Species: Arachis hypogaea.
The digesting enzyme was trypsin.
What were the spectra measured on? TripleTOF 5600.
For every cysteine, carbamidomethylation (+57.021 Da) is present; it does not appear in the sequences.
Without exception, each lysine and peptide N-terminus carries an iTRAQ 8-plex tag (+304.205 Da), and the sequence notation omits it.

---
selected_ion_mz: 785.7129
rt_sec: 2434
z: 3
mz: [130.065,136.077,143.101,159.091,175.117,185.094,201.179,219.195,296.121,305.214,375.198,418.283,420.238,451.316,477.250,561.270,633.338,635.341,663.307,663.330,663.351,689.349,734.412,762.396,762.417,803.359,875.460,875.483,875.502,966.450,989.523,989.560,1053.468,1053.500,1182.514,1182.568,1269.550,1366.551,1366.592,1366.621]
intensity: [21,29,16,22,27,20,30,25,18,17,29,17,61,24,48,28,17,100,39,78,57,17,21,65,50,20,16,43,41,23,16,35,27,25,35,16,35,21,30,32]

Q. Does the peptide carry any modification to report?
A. No, none.

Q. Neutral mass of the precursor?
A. (m/z − 1.00728) × 3 = 2354.117 Da.

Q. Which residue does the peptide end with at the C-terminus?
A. That is arginine (R).

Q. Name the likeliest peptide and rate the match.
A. DGWVLNPSESYNQWAER
Confidence in the match: 99%

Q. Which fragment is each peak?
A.
* 136.077 = imm. Y
* 159.091 = imm. W
* 175.117 = y1
* 375.198 = y3
* 420.238 = b1
* 561.270 = y4
* 635.341 = a3
* 663.330 = b3
* 689.349 = y5
* 734.412 = a4
* 762.417 = b4
* 875.502 = b5
* 966.450 = y7
* 989.523 = b6
* 1053.468 = y8
* 1182.514 = y9
* 1269.550 = y10
* 1366.592 = y11

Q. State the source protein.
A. Phytocyanin domain-containing protein (Ahy_A08g040283, A0A445BYP8), residues 38 to 54 (shared; other genes: 1).

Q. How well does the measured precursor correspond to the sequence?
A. theoretical_mz=785.7151; error=-2.8 ppm.